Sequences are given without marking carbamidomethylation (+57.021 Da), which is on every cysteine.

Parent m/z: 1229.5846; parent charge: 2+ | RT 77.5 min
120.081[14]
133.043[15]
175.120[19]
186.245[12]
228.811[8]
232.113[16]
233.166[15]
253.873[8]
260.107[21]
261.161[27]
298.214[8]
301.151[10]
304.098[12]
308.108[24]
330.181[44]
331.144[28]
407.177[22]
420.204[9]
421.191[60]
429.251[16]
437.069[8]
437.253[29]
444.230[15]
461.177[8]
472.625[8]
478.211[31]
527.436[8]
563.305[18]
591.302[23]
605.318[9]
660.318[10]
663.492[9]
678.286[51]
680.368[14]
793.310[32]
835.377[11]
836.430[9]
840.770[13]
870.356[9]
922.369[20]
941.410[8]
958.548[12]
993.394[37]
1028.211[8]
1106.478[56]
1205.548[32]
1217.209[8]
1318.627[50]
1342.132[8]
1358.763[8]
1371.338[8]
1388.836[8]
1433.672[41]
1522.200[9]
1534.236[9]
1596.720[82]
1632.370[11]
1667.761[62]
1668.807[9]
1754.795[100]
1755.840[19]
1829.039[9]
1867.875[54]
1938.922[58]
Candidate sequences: {"IFCVALSAYDLVLAEDEEMNR": 0.99}
Modifications: only the fixed ones
Precursor mass error: -0.4 ppm
Intensity explained: 72%
Source protein: Guanine nucleotide-binding protein G(i) subunit alpha-2 (GNAI2, P04899)
Location: 223-243
Taxon: Homo sapiens
Order not fixed by the main ion series: I1-F2, M19-N20
Ions assigned:
120.081,immonium F
133.043,immonium C(cam)
175.120,y1
232.113,int. CV-CO
233.166,a2
260.107,int. CV
261.161,b2
308.108,int. FC
331.144,int. CVA
407.177,int. FCV
420.204,y3
421.191,b3
444.230,int. CVAL
478.211,int. FCVA
563.305,a5
591.302,b5
678.286,y5
793.310,y6
922.369,y7
993.394,y8
1106.478,y9
1205.548,y10
1318.627,y11
1433.672,y12
1596.720,y13
1667.761,y14
1754.795,y15
1867.875,y16
1938.922,y17

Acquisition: The biological source of the sample is Homo sapiens. Conditions of this sample: clinical group: histologically normal; time: adult; material: monocytes; extract: basic reversed-phase peptide fractionation; method: basic reversed-phase fractionation, LTQ Orbitrap Elite; fraction: 02. Fragmentation | HCD.